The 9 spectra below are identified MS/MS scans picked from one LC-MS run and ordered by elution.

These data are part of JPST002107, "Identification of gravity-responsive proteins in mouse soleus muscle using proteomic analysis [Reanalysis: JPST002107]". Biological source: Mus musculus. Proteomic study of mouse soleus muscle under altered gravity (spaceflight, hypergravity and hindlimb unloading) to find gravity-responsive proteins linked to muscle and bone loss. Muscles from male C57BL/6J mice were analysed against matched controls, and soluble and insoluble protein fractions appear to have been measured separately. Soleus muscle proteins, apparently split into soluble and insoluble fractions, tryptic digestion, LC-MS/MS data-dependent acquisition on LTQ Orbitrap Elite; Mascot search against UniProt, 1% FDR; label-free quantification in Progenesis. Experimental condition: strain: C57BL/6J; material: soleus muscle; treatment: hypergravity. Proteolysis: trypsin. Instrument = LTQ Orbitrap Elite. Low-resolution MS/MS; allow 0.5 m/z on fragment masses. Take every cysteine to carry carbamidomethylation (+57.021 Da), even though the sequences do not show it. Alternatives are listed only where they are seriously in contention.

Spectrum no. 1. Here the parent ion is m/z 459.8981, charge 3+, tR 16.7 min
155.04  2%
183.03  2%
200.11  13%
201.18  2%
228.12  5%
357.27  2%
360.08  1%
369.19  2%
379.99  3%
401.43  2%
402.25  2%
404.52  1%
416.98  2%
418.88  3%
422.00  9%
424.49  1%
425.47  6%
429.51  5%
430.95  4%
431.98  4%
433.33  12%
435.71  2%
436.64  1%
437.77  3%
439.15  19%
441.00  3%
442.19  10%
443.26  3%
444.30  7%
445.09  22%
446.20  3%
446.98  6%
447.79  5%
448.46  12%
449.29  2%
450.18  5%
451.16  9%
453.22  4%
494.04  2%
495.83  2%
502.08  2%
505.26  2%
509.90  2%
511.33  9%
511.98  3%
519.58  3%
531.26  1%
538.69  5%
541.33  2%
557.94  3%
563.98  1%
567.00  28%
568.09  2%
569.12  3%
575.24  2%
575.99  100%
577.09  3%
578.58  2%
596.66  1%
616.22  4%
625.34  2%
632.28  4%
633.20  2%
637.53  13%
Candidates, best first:
1. NIEEKSGMEGRK: 99%
Peak annotations:
- 200.11: a2+
- 228.12: b2+
- 422.00: y11+++
- 445.09: b8++
- 446.98: y8++
- 511.33: y9++
- 567.00: y10-H2O++
- 575.99: y10++
- 632.28: y11++

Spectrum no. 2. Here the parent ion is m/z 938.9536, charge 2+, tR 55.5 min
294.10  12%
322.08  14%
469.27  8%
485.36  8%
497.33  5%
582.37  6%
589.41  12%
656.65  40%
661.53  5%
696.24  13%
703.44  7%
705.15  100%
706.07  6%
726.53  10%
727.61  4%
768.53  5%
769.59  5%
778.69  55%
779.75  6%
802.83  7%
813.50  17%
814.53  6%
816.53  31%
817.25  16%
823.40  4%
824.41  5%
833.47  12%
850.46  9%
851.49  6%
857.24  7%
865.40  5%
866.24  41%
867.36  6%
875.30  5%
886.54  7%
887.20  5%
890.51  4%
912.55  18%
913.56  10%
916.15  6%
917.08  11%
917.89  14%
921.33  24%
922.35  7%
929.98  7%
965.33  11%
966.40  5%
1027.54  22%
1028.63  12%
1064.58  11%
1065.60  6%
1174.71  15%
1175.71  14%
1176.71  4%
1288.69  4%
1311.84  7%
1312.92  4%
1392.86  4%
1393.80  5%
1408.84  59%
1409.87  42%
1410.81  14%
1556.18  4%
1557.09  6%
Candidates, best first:
1. (ac)-MDRVLRDVFDYSYR: 90%
Peak annotations:
- 703.44: y5+
- 813.50: b6+
- 814.53: b6+ isotope
- 833.47: y6-NH3+
- 850.46: y6+
- 851.49: y6+ isotope
- 929.98: parent-H2O++
- 1027.54: b8+
- 1028.63: b8+ isotope
- 1064.58: y8+
- 1065.60: y8+ isotope
- 1174.71: b9+

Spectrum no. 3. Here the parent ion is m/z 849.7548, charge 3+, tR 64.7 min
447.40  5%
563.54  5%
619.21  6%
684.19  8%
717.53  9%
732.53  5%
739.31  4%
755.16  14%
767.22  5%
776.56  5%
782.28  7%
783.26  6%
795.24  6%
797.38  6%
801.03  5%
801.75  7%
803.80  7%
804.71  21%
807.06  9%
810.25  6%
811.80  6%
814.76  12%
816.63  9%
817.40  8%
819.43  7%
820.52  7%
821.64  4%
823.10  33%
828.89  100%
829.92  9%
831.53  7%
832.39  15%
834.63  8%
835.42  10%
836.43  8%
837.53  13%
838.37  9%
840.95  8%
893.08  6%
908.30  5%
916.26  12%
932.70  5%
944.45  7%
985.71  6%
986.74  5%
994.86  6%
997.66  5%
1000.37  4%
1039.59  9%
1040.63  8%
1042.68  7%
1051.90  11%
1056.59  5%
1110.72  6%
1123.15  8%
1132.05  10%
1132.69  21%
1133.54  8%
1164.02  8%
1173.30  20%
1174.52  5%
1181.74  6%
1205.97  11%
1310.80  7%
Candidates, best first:
1. HM(ox)GLFDHAAKIEAACFATIKDGK: 99%
Peak annotations:
- 447.40: y4+
- 717.53: b6+
- 732.53: y7+
- 755.16: b14++ or y21+++
- 916.26: y17++
- 1039.59: y9+
- 1110.72: y10+
- 1123.15: y21-H2O++
- 1132.05: y21++
- 1181.74: y11+
- 1205.97: y22++
- 1310.80: y12+

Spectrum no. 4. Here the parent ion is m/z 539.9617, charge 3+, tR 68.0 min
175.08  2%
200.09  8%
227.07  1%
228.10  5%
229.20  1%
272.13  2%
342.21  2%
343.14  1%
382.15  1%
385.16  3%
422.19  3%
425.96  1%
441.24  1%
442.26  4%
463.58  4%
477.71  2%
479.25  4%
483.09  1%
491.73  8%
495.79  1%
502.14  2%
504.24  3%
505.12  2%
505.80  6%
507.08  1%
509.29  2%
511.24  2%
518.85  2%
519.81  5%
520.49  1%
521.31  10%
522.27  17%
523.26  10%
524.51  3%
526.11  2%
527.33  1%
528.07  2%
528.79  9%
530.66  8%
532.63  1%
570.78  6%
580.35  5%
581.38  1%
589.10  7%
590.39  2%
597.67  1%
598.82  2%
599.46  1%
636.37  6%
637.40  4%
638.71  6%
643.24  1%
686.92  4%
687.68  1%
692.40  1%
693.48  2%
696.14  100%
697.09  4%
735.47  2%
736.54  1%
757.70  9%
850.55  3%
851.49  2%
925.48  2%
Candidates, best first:
1. NIDVLKATAEEISSK: 99%
Peak annotations:
- 200.09: a2+
- 228.10: b2+
- 342.21: b6++
- 442.26: b4+
- 528.79: b10++
- 589.10: y11++
- 638.71: y12++
- 696.14: y13++

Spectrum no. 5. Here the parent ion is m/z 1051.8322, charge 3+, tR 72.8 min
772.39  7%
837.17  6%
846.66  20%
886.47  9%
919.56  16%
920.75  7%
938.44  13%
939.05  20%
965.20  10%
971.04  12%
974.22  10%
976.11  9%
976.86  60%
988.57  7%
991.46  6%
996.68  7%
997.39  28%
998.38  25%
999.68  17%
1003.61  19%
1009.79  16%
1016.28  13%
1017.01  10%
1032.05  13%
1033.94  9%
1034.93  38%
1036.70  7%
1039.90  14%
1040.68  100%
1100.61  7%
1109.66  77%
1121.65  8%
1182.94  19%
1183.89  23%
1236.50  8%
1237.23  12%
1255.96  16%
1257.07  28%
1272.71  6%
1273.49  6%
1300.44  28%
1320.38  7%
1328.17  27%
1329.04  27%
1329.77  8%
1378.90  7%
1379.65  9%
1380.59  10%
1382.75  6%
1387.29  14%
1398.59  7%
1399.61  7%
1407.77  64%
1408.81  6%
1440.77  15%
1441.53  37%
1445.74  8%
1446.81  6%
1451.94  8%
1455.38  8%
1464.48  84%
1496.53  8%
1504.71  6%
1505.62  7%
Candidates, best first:
1. QVIGTGSFFPKGEDFYCVTCHETKFAK: 90%
Peak annotations:
- 919.56: b9-H2O+ or y23+++
- 996.68: y16++
- 1017.01: b18++
- 1121.65: y9+
- 1182.94: y19++
- 1255.96: y20++
- 1328.17: y22++
- 1378.90: y23++
- 1380.59: y11+
- 1445.74: b14-H2O+
- 1446.81: b14-H2O+ isotope

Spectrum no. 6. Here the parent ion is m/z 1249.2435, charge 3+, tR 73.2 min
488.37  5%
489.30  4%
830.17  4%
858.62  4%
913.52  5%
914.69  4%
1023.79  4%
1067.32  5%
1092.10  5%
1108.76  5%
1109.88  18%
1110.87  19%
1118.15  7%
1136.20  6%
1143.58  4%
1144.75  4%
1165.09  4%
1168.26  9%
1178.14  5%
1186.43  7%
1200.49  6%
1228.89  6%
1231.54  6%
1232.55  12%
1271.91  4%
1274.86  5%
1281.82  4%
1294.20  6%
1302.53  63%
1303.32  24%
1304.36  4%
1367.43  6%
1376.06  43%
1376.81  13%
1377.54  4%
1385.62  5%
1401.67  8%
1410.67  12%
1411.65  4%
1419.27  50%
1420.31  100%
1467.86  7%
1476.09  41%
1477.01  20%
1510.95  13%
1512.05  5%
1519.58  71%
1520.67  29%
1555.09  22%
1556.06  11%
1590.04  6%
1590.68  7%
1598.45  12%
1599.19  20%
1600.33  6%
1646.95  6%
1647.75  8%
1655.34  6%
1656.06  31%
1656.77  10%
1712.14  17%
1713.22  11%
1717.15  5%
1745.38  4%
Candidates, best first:
1. YCINSASLSFTPADSSEAEGSGIKESGSPAAADRAEL: 90%
Peak annotations:
- 488.37: y4+
- 830.17: y17++
- 858.62: y18++
- 913.52: y9+
- 1109.88: y23++
- 1143.58: b10+
- 1144.75: y12+
- 1302.53: y27++
- 1376.06: y28++
- 1401.67: y14+
- 1419.27: y29++
- 1476.09: y30++
- 1519.58: y31++
- 1555.09: y32++
- 1598.45: y33++
- 1655.34: y34++
- 1712.14: y35++

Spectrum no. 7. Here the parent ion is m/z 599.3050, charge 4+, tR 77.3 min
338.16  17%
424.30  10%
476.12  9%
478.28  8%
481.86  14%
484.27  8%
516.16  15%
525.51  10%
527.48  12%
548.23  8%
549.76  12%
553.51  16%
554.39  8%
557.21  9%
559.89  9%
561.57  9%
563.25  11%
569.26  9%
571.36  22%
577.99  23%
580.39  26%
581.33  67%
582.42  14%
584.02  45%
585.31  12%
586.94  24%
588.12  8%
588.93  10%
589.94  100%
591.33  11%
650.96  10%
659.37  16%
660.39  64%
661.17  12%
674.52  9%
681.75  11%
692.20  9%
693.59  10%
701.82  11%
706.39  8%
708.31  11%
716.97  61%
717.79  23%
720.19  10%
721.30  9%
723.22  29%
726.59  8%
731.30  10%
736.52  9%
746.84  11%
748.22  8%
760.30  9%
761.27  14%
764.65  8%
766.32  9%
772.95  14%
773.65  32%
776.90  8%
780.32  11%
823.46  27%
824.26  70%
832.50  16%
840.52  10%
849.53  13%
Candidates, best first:
1. VQTMFEILLNENSEADKREK: 90%
Peak annotations:
- 716.97: y12++ or b12++
- 764.65: y13-H2O++
- 773.65: y13++
- 849.53: b7+

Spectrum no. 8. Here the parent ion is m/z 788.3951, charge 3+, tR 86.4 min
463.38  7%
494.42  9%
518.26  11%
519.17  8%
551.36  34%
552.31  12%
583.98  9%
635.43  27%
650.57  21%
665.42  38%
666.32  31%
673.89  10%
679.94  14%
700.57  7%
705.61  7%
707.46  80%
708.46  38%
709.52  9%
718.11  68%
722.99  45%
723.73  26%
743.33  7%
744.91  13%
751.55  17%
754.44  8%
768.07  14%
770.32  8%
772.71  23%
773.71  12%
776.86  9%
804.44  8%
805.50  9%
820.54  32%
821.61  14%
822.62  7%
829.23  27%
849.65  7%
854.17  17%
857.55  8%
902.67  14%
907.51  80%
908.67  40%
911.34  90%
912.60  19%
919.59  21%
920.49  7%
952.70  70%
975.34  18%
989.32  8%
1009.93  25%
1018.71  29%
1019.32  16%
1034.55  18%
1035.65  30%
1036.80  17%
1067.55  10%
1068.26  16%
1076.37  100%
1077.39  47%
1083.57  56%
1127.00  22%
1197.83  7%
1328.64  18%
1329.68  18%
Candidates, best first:
1. LVDSKNFDDYMKSLGVGFATR: 99%
Peak annotations:
- 494.42: y4+
- 551.36: y5+
- 552.31: y5+ isotope
- 583.98: y11++
- 650.57: y6+ or y17+++
- 665.42: y12++
- 707.46: y7+
- 708.46: y7+ isotope
- 718.11: y19+++
- 722.99: y13++
- 772.71: b13++
- 804.44: b7+
- 820.54: y8+
- 821.61: y8+ isotope
- 829.23: b14++
- 854.17: y15++
- 857.55: b15++
- 907.51: y9+
- 908.67: y9+ isotope
- 911.34: y16++
- 919.59: b8+
- 920.49: b8+ isotope
- 975.34: y17++
- 1018.71: y18++
- 1034.55: b9+
- 1035.65: y10+
- 1036.80: y10+ isotope
- 1076.37: y19++
- 1328.64: b11+

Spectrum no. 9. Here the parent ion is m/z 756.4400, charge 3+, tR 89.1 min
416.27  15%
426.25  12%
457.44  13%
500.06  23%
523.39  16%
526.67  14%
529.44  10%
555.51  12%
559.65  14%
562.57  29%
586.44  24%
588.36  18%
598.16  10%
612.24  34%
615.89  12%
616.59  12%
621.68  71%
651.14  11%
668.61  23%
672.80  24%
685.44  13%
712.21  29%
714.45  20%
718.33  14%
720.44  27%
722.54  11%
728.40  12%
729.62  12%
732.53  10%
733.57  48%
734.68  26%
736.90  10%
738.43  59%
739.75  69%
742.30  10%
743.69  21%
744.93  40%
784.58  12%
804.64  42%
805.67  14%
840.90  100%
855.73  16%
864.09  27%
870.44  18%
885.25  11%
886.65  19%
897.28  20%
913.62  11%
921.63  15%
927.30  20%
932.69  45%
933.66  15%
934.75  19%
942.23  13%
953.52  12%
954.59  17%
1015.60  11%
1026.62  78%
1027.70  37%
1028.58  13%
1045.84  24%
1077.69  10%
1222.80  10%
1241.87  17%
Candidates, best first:
1. IGGATERMPIPVIQAFGILKR: 99%
Peak annotations:
- 416.27: y3+
- 457.44: b9++
- 529.44: y4+
- 562.57: b11++
- 586.44: y5+
- 612.24: b12++
- 621.68: y11++
- 668.61: b13++
- 685.44: b7+
- 732.53: b14++
- 733.57: y6+
- 734.68: y6+ isotope
- 804.64: y7+
- 805.67: y7+ isotope
- 870.44: y15++ or b17++
- 913.62: b9+
- 932.69: y8+
- 933.66: y8+ isotope
- 934.75: y16++
- 1026.62: b10+
- 1027.70: b10+ isotope
- 1045.84: y9+
- 1077.69: y20++
- 1222.80: b12+
- 1241.87: y11+